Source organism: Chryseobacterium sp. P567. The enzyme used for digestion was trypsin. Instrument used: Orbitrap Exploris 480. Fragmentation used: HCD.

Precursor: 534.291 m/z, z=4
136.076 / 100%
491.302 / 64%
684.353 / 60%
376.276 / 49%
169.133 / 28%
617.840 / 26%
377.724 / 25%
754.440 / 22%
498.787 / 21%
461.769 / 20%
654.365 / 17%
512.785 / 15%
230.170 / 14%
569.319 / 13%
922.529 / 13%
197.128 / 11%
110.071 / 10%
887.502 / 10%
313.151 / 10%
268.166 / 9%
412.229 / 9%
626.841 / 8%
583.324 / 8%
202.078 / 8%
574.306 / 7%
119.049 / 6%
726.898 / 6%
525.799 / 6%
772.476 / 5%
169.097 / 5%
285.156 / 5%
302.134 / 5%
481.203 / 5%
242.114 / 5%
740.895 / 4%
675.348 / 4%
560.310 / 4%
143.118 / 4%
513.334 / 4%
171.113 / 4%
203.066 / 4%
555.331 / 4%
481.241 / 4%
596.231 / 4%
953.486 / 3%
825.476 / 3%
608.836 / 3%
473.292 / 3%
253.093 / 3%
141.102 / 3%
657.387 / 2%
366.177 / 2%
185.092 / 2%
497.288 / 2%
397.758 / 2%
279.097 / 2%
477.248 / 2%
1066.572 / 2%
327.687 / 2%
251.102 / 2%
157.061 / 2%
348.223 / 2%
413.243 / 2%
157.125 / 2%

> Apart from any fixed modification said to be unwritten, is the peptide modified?
Reportable modification: yes; a TMT 6/10/11-plex tag on K5 and a TMT 6/10/11-plex tag on K14.

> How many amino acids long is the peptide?
The peptide is 14 residues long.

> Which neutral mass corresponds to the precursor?
It comes to 2133.135 Da, via (m/z − 1.00728) × 4.

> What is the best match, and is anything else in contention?
SDVLK[+229.1629]DHIDDIYDK[+229.1629]
Estimated confidence: almost certain

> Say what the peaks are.
110.071 imm. H, 136.076 imm. Y, 203.066 b2, 230.170 tag ion, 251.102 internal YD-CO, 253.093 internal DH, 279.097 internal YD, 302.134 b3, 327.687 y3²⁺, 366.177 internal DHI, 376.276 y1, 473.292 y2-H2O, 481.203 internal DHID, 491.302 y2, 512.785 b7²⁺, 617.840 b9-H2O²⁺, 626.841 b9²⁺, 654.365 y3, 675.348 b10-H2O²⁺, 684.353 b10²⁺, 740.895 b11²⁺, 772.476 b5, 887.502 b6

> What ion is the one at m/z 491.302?
m/z 491.302 is assigned as y2, that is, the last 2 residues (DK), charge 1+.

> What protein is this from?
Type VI secretion system transmembrane protein TssO (EU348_11665, A0A411DN62, Chryseobacterium indologenes), residues 64 to 77.